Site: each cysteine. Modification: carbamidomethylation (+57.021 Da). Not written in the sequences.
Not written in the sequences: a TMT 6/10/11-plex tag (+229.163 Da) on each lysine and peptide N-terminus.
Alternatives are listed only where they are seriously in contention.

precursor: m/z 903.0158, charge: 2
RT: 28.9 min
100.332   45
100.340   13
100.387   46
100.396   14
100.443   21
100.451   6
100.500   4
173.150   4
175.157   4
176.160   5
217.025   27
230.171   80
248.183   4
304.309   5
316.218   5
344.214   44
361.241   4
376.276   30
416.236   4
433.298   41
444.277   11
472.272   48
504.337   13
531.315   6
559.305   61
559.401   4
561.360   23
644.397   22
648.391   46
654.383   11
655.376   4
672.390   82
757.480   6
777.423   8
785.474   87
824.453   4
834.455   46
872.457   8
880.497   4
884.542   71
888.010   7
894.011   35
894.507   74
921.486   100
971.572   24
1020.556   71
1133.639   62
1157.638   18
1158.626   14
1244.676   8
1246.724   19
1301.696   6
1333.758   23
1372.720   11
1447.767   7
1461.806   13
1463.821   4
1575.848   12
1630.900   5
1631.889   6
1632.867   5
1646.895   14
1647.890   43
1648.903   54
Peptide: NQSIIVSGESGAGK (prob. 99%)
Mass error: +4.1 ppm; Matched intensity: 74%; Measured neutral mass: 1804.017 Da
Peak annotations:
100.332   45 ?
100.340   13 ?
100.387   46 ?
100.396   14 ?
100.443   21 ?
100.451   6 ?
100.500   4 ?
173.150   4 ?
175.157   4 ?
176.160   5 ?
217.025   27 ?
230.171   80 intact tag
248.183   4 ?
304.309   5 ?
316.218   5 a1
344.214   44 b1
361.241   4 ?
376.276   30 y1
416.236   4 ?
433.298   41 y2
444.277   11 a2
472.272   48 b2
504.337   13 y3
531.315   6 a3
559.305   61 b3
559.401   4 ?
561.360   23 y4
644.397   22 a4
648.391   46 y5
654.383   11 b4-18
655.376   4 ?
672.390   82 b4
757.480   6 a5
777.423   8 ?
785.474   87 b5
824.453   4 ?
834.455   46 y7
872.457   8 ?
880.497   4 ?
884.542   71 b6
888.010   7 ?
894.011   35 prec-18^2
894.507   74 prec-17^2
921.486   100 y8
971.572   24 b7
1020.556   71 y9
1133.639   62 y10
1157.638   18 b9
1158.626   14 ?
1244.676   8 b10
1246.724   19 y11
1301.696   6 b11
1333.758   23 y12
1372.720   11 b12
1447.767   7 ?
1461.806   13 y13
1463.821   4 ?
1575.848   12 ?
1630.900   5 ?
1631.889   6 ?
1632.867   5 ?
1646.895   14 ?
1647.890   43 ?
1648.903   54 ?

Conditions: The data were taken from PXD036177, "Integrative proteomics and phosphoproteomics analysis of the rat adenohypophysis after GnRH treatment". Origin (species): Rattus norvegicus. Recorded for this sample: material: adenohypophysis; multiplexed conditions: negative control and GnRH (gonadorelin) treated. Proteolytic enzyme: trypsin. Instrument: Q Exactive HF (fragmentation by HCD).